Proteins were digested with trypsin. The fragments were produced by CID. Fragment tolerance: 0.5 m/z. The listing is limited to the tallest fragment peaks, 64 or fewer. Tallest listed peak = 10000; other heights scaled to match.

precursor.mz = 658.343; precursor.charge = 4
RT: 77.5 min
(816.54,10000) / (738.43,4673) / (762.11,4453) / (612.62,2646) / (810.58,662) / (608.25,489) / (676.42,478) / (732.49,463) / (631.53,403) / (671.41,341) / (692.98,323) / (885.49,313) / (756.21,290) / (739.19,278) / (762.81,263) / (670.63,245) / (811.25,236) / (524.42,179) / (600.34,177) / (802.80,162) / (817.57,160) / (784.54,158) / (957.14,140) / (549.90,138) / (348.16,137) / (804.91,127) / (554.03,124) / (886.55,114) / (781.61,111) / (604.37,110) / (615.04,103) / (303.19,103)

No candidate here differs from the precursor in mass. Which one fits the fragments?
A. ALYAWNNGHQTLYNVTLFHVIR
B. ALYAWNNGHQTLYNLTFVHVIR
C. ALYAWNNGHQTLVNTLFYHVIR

Pick A, ALYAWNNGHQTLYNVTLFHVIR. b and y ions matched to peaks: 14 for A, 11 for B and 10 for C.

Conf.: very high
Peak assignments: 631.53 is y10++; 671.41 is y5; 738.43 is y12++; 762.11 is y19+++; 816.54 is y20+++; 885.49 is y7; 886.55 is y7 isotope